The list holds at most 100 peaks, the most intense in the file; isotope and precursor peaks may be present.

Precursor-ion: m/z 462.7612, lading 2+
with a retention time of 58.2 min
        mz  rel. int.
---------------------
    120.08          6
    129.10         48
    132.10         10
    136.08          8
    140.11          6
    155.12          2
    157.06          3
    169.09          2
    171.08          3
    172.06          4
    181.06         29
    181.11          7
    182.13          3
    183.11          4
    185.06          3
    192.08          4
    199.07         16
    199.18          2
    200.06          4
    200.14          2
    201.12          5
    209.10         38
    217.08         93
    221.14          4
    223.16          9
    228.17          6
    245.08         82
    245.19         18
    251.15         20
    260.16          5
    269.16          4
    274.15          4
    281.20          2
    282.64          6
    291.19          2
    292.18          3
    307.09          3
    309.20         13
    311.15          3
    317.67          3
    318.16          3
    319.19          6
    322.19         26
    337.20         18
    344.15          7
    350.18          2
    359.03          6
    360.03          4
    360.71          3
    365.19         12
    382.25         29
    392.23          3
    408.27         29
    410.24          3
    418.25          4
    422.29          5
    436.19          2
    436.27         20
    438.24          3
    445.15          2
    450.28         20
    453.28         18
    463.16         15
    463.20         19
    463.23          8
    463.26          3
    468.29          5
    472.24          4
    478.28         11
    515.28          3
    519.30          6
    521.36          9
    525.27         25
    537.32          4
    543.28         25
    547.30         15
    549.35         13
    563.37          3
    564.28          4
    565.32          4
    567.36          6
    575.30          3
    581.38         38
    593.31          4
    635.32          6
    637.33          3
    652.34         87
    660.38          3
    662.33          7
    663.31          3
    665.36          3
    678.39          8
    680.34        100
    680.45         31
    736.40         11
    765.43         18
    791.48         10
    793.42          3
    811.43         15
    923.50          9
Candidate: DEVKAHLL (0.99)
Intensity explained: 62% | Bonds covered: 6 of 7 | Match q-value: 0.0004 | Neutral mass: 923.508 Da | Order taken from the database: D1-E2
Fragment ions: 680.34 [b6]; 217.08 [a2]; 652.34 [a6]; 245.08 [b2]; 581.38 [y5]; 209.10 [internal AH]; 680.45 [y6]; 382.25 [y3]; 322.19 [internal AHL]; 543.28 [b5]; 525.27 [b5-H2O]; 436.27 [internal VKAH]; 450.28 [internal KAHL]; 251.15 [internal HL]; 337.20 [internal KAH]; 453.28 [y4]; 765.43 [a7]; 245.19 [y2]; 132.10 [y1]; 791.48 [y7-H2O]; 223.16 [internal HL-CO]; 662.33 [b6-H2O]; 181.11 [internal AH-CO]; 344.15 [b3]; 228.17 [internal VK]; 472.24 [b4]; 793.42 [b7]; 663.31 [b6-NH3]; 515.28 [a5]; 291.19 [y5²⁺]; 200.14 [internal KA]

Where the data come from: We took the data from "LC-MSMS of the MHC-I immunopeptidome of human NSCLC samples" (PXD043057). Species of origin: Homo sapiens. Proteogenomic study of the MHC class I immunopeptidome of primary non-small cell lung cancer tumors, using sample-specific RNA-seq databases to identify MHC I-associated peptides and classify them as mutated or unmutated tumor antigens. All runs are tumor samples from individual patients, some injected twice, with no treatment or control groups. Recorded for this sample: material: lung tumor tissue; clinical group: non-small cell lung carcinoma; extract: MHC class I immunoprecipitation (W6/32), eluted peptides. Enzyme field: none; sample not digested. The measurements were made on orbitrap.